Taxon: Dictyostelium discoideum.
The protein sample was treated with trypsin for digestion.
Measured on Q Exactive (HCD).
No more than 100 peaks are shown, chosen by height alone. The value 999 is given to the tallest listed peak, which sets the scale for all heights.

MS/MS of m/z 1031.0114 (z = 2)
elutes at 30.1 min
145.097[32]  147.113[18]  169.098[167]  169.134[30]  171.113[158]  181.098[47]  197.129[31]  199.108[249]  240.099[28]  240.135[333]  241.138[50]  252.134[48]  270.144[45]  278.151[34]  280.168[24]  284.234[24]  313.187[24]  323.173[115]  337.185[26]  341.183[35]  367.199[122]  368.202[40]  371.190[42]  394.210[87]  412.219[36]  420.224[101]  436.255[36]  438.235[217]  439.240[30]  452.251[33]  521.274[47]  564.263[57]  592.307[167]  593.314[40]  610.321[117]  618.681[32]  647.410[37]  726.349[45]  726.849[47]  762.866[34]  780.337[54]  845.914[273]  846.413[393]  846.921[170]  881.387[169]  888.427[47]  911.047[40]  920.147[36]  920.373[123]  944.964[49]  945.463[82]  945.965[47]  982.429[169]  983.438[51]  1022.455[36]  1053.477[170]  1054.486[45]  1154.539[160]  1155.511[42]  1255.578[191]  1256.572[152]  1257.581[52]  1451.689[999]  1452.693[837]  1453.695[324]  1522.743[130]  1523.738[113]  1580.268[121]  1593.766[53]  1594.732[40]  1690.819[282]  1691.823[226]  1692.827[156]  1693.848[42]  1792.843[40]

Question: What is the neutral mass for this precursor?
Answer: It is 2060.008 Da, since (m/z − 1.00728) × 2 gives that value.

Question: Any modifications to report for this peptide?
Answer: No, none.

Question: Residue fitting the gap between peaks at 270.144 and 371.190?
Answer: Measured gap 101.046 versus residue mass 101.048: a match to threonine (T).

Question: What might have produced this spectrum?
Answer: TAPTPAAPVTTATTTDSSNEK (confidence 99%)

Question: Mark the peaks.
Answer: a2 (145.10), y1 (147.11), int AP (169.10), int PV-CO (169.13), int PT-CO (171.11), int PT-H2O (181.10), int PV (197.13), int PT (199.11), int PAA (240.14), int PAA iso1 (241.14), b3-H2O (252.13), b3 (270.14), int PAAP (337.19), int TPAA (341.18), int APTP (367.20), int APTP iso1 (368.20), b4 (371.19), int PAAPV (436.26), int PTPAA (438.24), int PTPAA iso1 (439.24), b6-H2O (521.27), y5 (564.26), b7-H2O (592.31), b7-H2O iso1 (593.31), b7 (610.32), y14(2+) (726.35), y14(2+) iso1 (726.85), y7 (780.34), y17(2+) (845.91), y17(2+) iso1 (846.41), y17(2+) iso2 (846.92), y8 (881.39), y19(2+) (944.96), y19(2+) iso1 (945.46), y19(2+) iso2 (945.97), y9 (982.43), y9 iso1 (983.44), y10 (1053.48), y10 iso1 (1054.49), y12 (1255.58), y12 iso1 (1256.57), y12 iso2 (1257.58), y14 (1451.69), y14 iso1 (1452.69), y14 iso2 (1453.70), y15 (1522.74), y15 iso1 (1523.74), y16 (1593.77), y17 (1690.82), y17 iso1 (1691.82), y17 iso2 (1692.83)

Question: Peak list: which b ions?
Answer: b3, b4 and b7.

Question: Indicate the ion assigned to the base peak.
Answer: Peak m/z 1451.689 -> y14: the last 14 residues (PVTTATTTDSSNEK), charge 1+.